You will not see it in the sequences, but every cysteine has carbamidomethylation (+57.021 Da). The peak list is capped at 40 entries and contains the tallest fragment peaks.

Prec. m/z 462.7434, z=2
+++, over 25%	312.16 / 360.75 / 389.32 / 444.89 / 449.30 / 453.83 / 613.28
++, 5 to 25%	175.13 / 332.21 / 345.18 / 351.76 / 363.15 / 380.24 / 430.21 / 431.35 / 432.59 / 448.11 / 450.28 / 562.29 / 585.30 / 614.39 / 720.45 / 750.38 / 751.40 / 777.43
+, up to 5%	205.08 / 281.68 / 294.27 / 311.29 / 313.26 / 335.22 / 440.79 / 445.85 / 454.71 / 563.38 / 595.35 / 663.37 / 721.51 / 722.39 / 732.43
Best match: FGGTLHHR
Certainty: high, 99%
Modified residues: none | Intensity explained: 87% | Cleavages seen: 7 of 7 | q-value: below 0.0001 | Protein's organism: Staphylococcus aureus | Residues whose order the peaks leave open: none
Interpreted peaks:
| m/z | ion |
|---|---|
| 175.13 | y1 |
| 205.08 | b2 |
| 281.68 | y4²⁺ |
| 294.27 | y2-H2O |
| 312.16 | y2 |
| 332.21 | y5²⁺ |
| 335.22 | a4 |
| 345.18 | b4-H2O |
| 351.76 | y6-H2O²⁺ |
| 360.75 | y6²⁺ |
| 363.15 | b4 |
| 389.32 | y7²⁺ |
| 431.35 | y3-H2O |
| 449.30 | y3 |
| 450.28 | y3 13C |
| 453.83 | parent-H2O²⁺ |
| 562.29 | y4 |
| 563.38 | y4 13C |
| 585.30 | a6 |
| 595.35 | b6-H2O |
| 613.28 | b6 |
| 614.39 | b6 13C |
| 663.37 | y5 |
| 720.45 | y6 |
| 721.51 | y6 13C |
| 722.39 | a7 |
| 732.43 | b7-H2O |
| 750.38 | b7 |
| 751.40 | b7 13C |
| 777.43 | y7 |

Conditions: Derived from Staphylococcus aureus subsp. aureus str. Newman. Digested with trypsin. The fragments were produced by CID. The fragment scans are low resolution (about ±0.5 m/z).